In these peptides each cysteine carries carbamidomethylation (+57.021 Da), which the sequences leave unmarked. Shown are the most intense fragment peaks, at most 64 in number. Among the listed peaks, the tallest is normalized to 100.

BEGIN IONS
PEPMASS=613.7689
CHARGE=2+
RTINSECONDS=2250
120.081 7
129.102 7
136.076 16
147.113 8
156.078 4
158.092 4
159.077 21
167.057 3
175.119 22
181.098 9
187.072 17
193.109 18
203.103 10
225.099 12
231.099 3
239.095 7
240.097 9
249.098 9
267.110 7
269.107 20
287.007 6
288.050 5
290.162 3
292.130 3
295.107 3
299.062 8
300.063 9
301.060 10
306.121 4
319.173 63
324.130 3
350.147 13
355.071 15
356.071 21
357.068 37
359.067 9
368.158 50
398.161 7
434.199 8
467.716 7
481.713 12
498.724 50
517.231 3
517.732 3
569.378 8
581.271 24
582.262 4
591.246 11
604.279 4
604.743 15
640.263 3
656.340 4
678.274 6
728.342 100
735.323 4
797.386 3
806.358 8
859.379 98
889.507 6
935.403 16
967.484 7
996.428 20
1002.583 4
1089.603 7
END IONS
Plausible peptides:
1. TEHMFFDGSR (confidence 99%)
PTMs: none
Bond coverage: 7 of 9
Source protein: Pyruvate, phosphate dikinase (ppdK, Q57EM2)
Taxon: Brucella abortus
Neutral mass: 1225.523 Da
Order taken from the database: T1-E2, G8-S9
Peak assignments: 120.081 [immonium F]; 158.092 [y1-NH3]; 175.119 [y1]; 203.103 [a2]; 231.099 [b2]; 249.098 [internal EH-H2O]; 267.110 [internal EH]; 269.107 [internal HM]; 319.173 [y3]; 350.147 [b3-H2O]; 368.158 [b3]; 434.199 [y4]; 498.724 [y8++]; 581.271 [y5]; 728.342 [y6]; 859.379 [y7]; 996.428 [y8]
Another precursor seems to contribute: HSLGLSSDVAIK (2+), giving 147.113 [y1]; 225.099 [b2]; 797.386 [b8]; 889.507 [y9]; 967.484 [b10]; 1002.583 [y10]

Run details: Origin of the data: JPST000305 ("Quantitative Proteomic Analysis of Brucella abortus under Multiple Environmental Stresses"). The sample was prepared from Brucella abortus. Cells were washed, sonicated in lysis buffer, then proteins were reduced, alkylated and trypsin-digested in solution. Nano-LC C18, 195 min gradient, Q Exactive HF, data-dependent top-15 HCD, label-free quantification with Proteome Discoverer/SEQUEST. Recorded for this sample: strain: 104-M; material: cells. Proteolytic enzyme: trypsin.